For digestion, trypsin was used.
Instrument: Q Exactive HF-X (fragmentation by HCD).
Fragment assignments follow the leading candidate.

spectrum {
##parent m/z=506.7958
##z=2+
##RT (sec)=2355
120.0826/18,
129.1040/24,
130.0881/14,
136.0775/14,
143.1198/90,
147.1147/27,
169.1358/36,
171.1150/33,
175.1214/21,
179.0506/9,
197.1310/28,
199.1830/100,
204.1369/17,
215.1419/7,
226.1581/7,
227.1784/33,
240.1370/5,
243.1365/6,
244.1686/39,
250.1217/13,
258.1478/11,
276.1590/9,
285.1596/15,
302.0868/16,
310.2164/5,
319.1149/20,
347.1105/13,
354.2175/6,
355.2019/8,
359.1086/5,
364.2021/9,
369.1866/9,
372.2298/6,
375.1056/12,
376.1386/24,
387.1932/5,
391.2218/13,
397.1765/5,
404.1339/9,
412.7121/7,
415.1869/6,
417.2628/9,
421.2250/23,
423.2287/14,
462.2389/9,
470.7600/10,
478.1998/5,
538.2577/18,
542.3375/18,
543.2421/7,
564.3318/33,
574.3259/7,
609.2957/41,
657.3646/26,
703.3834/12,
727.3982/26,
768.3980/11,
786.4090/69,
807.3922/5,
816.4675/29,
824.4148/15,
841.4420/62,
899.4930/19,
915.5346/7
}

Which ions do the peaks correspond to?
y1-18 (129.1040), y1-17 (130.0881), y1 (147.1147), a2 (199.1830), y2-18 (226.1581), b2 (227.1784), y2 (244.1686), y3-18 (354.2175), y3-17 (355.2019), y3 (372.2298), internal-LEDG (415.1869), y5 (542.3375), y6 (657.3646), y7-18 (768.3980), y7 (786.4090), y8 (899.4930)

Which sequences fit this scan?
LLEDGLQPK - 99%